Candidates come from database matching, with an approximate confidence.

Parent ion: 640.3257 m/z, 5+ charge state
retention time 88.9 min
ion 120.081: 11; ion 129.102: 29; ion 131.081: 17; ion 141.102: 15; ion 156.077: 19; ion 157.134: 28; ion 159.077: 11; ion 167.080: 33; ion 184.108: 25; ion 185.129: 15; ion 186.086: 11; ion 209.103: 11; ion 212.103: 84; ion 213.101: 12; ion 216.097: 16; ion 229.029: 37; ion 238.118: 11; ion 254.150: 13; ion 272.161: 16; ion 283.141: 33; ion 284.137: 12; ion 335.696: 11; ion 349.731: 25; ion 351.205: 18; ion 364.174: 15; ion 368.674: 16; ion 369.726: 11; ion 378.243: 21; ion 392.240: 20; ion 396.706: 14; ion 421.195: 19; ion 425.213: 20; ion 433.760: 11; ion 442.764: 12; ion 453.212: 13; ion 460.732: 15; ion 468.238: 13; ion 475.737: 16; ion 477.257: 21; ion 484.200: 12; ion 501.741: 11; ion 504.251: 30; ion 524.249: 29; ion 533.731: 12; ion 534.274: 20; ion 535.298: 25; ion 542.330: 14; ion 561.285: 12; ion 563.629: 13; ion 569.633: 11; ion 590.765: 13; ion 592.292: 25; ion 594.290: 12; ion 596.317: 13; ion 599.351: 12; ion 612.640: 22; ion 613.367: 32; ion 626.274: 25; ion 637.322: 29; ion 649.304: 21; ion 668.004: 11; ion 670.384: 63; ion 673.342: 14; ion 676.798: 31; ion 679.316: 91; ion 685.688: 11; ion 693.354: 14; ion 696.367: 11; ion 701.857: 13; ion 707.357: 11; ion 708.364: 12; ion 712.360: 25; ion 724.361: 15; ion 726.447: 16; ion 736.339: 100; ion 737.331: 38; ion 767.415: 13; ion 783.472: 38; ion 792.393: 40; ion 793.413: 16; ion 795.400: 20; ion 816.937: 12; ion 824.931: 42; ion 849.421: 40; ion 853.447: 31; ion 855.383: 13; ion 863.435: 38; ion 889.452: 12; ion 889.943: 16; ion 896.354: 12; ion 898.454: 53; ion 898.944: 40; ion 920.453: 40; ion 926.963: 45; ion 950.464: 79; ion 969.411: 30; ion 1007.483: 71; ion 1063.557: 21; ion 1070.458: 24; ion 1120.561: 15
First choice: [Carbamidomethyl]-KKVADALTNAVAHVDDM[Oxidation]PNALSALSDLHAH
How sure: less likely, 25%
Lower-ranked matches: KK[Carbamidomethyl]VADALTNAVAHVDDM[Oxidation]PNALSALSDLHAH [less likely, 20%]; KKVAD[Carbamidomethyl]ALTNAVAHVDDM[Oxidation]PNALSALSDLHAH [less likely, 15%]
Neutral mass: 3196.592 Da
Annotation, taking the likeliest candidate:
y1	156.077
y3	364.174
y4	477.257
y5	592.292
y6	679.316
y7	792.393
y7²⁺	396.706
y8	863.435
y9	950.464
y9²⁺	475.737
y10	1063.557
y13²⁺	673.342
b5	599.351
b6	670.384
b6²⁺	335.696
b7	783.472
b7²⁺	392.240
b8²⁺	442.764
b10²⁺	535.298
b16²⁺	853.447
b17²⁺	926.963
b20³⁺	712.360
y2-H2O	209.103
b8-H2O²⁺	433.760
internal ALS-H2O	254.150
internal ALS	272.161
internal PNA	283.141
internal SDLH	453.212

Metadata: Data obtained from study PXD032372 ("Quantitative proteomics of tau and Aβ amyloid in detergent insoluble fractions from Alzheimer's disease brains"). Source organism: Homo sapiens. 1% sarkosyl extraction of frontal cortex, 100,000g pellet, trypsin or Lys-N digestion, stable isotope labelled standards, label-free LC-MS/MS on Orbitrap. Conditions of this sample: material: frontal cortex; clinical group: Alzheimer's disease. The sample was digested using Lys-N. The measurements used Orbitrap Eclipse as the mass spectrometer and HCD for fragmentation.